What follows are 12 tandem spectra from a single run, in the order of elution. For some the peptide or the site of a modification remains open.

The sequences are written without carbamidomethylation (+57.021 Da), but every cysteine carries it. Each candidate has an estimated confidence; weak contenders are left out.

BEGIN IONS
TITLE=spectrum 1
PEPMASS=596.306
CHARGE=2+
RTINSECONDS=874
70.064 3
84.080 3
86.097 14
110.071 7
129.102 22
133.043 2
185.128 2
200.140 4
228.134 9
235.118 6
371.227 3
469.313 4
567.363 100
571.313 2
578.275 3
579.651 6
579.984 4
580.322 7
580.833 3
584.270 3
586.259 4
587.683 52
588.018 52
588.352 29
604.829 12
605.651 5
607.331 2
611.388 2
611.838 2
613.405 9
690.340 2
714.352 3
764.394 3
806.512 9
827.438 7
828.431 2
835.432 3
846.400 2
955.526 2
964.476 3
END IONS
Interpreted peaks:
y(1)-H2O: 129.102
imm L/I: 86.097
b(2): 228.134
a(2): 200.140
y(8): 835.432
y(9): 964.476
imm K-NH3: 84.080
y(7): 764.394
Proposed peptides:
1. NLEASMITNAK [90%]

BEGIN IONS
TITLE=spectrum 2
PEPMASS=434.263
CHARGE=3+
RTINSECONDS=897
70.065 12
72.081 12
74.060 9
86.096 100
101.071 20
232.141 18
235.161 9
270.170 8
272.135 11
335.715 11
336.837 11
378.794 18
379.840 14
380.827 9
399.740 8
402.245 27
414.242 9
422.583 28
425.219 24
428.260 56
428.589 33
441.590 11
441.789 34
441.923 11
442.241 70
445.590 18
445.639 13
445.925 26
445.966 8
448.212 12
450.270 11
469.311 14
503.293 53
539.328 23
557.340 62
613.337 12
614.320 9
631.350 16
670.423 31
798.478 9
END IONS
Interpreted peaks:
imm L/I: 86.096
b(5): 557.340
parent-H2O(3+): 428.260
y(5): 503.293
parent-NH3(3+): 428.589
b(6): 670.423
y(4): 402.245
b(5)-H2O: 539.328
imm Q: 101.071
y(2): 232.141
y(6): 631.350
y(6)-H2O: 613.337
b(6)(2+): 335.715
b(8)(2+): 450.270
imm T: 74.060
b(7): 798.478
y(6)-NH3: 614.320
b(5)-H2O(2+): 270.170
b(7)(2+): 399.740
Proposed peptides:
1. RLISSLQTGIGR [90%]

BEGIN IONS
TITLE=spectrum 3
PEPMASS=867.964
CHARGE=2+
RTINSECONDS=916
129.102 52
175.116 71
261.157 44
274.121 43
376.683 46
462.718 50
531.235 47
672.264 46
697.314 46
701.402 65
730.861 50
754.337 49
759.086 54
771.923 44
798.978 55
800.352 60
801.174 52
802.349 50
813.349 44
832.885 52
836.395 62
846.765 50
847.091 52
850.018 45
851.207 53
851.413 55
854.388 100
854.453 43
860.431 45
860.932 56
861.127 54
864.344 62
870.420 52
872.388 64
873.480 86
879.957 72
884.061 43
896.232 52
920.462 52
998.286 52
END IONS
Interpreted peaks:
y(1): 175.116
b(6): 701.402
Proposed peptides:
1. KVCLLSYASLCHKR [60%]

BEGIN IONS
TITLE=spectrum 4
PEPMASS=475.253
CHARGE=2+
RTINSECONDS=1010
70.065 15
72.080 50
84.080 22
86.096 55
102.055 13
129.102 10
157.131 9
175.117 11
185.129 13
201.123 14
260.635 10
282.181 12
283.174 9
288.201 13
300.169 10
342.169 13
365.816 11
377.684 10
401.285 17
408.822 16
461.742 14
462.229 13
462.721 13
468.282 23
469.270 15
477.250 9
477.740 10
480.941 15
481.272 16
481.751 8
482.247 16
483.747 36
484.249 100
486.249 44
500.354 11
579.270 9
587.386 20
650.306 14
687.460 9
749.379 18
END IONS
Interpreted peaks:
imm V: 72.080
y(6): 749.379
b(2): 201.123
y(5): 650.306
b(3)-H2O: 282.181
y(1): 175.117
y(4): 579.270
Proposed peptides:
1. VTVASWMR [80%]

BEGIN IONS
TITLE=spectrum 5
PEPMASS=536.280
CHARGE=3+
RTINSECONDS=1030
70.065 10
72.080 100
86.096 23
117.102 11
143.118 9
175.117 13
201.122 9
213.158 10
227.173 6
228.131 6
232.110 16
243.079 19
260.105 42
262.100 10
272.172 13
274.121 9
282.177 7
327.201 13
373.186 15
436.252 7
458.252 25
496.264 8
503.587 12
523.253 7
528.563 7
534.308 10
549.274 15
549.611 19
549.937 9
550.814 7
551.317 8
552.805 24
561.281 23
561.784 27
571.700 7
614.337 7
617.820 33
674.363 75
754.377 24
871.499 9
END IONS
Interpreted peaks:
imm V: 72.080
y(11)(2+): 674.363
b(2): 260.105
y(10)(2+): 617.820
y(9)(2+) isotope: 561.784
y(12)(2+): 754.377
imm L/I: 86.096
y(9)(2+): 561.281
a(2): 232.110
b(3): 373.186
y(1): 175.117
int LS: 201.122
int CL: 274.121
int LL: 227.173
Proposed peptides:
1. VCLLSYASLCHKR [90%]

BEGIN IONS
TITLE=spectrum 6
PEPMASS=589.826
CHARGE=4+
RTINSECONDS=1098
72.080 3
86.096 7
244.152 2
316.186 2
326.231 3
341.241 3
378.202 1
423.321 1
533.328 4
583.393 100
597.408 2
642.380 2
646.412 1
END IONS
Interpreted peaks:
imm L/I: 86.096
y(5): 533.328
imm V: 72.080
b(6): 642.380
y(6): 646.412
Proposed peptides:
1. SIKAEIPPCKEETNLIIVSSK [60%]

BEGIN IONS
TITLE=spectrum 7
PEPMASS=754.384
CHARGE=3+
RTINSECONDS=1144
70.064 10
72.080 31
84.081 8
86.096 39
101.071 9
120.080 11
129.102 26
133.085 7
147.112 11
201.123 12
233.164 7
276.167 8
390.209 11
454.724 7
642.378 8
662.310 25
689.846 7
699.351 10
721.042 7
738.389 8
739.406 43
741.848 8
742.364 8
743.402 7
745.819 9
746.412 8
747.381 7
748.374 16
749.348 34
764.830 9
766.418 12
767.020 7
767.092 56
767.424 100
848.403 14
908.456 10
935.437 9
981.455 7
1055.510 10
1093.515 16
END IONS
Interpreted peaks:
imm L/I: 86.096
y(7): 749.348
imm V: 72.080
y(6): 662.310
y(11): 1093.515
parent-H2O(3+): 748.374
y(8): 848.403
a(2): 201.123
imm F: 120.080
b(9): 1055.510
b(8): 908.456
y(9): 935.437
y(2): 276.167
b(8)(2+): 454.724
Proposed peptides:
1. IDHTNEVVFLGTSVSGEAETR [90%]

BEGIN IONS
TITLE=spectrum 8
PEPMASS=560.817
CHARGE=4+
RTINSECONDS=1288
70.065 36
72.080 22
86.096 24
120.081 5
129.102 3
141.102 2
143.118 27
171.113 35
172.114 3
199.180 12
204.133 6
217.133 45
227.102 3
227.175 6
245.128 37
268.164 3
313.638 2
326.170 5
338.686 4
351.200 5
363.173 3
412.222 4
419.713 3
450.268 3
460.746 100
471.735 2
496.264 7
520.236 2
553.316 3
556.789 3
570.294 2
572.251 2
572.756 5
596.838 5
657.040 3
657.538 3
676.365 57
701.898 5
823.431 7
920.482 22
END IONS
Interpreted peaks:
imm P: 70.065
imm L/I: 86.096
imm V: 72.080
y(13)(2+): 701.898
y(11)(2+): 596.838
b(6)(2+): 363.173
b(7)(2+): 419.713
y(1)-H2O: 129.102
b(5)(2+): 313.638
Proposed peptides:
1. NKDMHVIPLPLATVHEALNK [60%]

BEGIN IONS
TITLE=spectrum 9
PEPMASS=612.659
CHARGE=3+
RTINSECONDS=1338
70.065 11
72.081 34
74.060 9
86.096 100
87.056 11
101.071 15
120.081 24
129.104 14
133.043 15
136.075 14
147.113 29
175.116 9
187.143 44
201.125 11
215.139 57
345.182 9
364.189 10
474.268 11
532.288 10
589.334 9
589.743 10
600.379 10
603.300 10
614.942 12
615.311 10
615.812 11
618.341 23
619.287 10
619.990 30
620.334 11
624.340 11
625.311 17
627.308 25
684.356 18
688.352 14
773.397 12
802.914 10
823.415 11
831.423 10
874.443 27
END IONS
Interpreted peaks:
imm L/I: 86.096
b(2): 215.139
a(2): 187.143
imm V: 72.081
y(1): 147.113
y(7): 874.443
imm F: 120.081
b(7)-H2O: 684.356
imm Q: 101.071
imm C(cam): 133.043
y(12)-H2O(2+): 688.352
y(6): 773.397
imm P: 70.065
b(8)-H2O: 831.423
y(1)(2+): 74.060
Proposed peptides:
1. TLEVASTFLTCPQIQK [90%]

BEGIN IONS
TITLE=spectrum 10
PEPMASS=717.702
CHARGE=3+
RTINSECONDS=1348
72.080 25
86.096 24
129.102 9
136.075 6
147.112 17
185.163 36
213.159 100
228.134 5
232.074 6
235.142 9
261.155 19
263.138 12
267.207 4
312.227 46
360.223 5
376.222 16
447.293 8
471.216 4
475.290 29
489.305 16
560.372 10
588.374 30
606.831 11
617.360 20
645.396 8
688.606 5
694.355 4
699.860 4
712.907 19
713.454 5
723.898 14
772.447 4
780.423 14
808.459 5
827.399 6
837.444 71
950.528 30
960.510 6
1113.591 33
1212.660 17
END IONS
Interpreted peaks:
imm V: 72.080
imm L/I: 86.096
y(1): 147.112
y(1)-H2O: 129.102
b(2): 232.074
imm Y: 136.075
y(17)(2+): 960.510
y(7): 713.454
y(14)(2+): 772.447
Proposed peptides:
1. ACDNFSPIRDYVSPVAIVK [60%]

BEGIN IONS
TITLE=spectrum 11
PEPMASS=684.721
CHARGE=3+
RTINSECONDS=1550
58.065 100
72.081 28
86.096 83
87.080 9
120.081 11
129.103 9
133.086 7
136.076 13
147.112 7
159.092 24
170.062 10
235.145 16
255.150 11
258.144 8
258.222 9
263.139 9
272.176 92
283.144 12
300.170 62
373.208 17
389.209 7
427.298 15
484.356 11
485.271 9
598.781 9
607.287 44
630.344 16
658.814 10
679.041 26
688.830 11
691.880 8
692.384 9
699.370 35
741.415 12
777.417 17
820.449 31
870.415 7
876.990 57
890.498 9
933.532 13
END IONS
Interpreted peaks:
a(2): 272.176
imm L/I: 86.096
b(2): 300.170
y(17)(2+): 876.990
y(16)(2+): 820.449
imm V: 72.081
parent-NH3(3+): 679.041
imm W: 159.092
y(18)(2+): 933.532
y(14)(2+): 741.415
imm F: 120.081
y(13)(2+) isotope: 692.384
y(1)-H2O: 129.103
y(13)(2+): 691.880
int SAV: 258.144
y(1): 147.112
Proposed peptides:
1. WLLSAVSASGTTETLKFLK [90%]

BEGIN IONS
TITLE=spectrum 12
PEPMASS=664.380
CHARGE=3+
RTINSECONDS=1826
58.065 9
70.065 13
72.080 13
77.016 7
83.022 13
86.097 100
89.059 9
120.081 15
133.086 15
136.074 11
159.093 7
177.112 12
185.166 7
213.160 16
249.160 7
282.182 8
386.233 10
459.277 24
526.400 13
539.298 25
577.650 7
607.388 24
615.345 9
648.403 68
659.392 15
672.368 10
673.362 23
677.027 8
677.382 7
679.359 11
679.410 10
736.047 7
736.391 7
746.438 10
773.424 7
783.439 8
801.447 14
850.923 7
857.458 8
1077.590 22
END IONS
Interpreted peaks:
imm L/I: 86.097
y(11)(2+): 539.298
y(11): 1077.590
imm F: 120.081
b(8): 801.447
imm P: 70.065
imm V: 72.080
imm Y: 136.074
y(8): 746.438
int PAGIYI: 615.345
b(8)-H2O: 783.439
b(3)-H2O: 282.182
Proposed peptides:
1. VSLPAGIYIPSFGALTGSLK [60%]

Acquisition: Protein cleavage by trypsin. Peptide fragmentation: CID.